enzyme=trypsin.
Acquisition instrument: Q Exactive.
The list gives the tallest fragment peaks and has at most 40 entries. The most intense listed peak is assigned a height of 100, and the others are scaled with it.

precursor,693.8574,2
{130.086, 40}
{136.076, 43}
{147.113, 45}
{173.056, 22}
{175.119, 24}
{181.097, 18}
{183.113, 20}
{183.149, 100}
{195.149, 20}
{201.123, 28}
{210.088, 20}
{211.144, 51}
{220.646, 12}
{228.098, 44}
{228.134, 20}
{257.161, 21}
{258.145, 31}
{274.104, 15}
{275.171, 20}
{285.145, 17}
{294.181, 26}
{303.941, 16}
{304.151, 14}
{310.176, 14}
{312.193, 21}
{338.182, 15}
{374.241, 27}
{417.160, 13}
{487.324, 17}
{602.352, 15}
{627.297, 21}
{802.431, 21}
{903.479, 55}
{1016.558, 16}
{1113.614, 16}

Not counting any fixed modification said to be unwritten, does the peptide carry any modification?
Nope.

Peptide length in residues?
Its length is 13 residues.

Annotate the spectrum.
- 130.086: y1-17
- 147.113: y1
- 173.056: b2
- 257.161: y2-18
- 258.145: y2-17
- 274.104: b3
- 275.171: y2
- 294.181: TPL-18 internal
- 312.193: TPL internal
- 374.241: y3
- 417.160: TAED internal
- 487.324: y4
- 602.352: y5
- 627.297: PLTAED internal
- 802.431: y7
- 903.479: y8
- 1016.558: y9
- 1113.614: y10

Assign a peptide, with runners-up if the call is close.
DGTPLTAEDIVQK
Reliability: very high

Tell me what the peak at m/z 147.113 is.
For m/z 147.113, the assignment is y1: the last residue (K), charge 1+.

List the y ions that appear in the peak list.
y1, y2, y3, y4, y5, y7, y8, y9 and y10.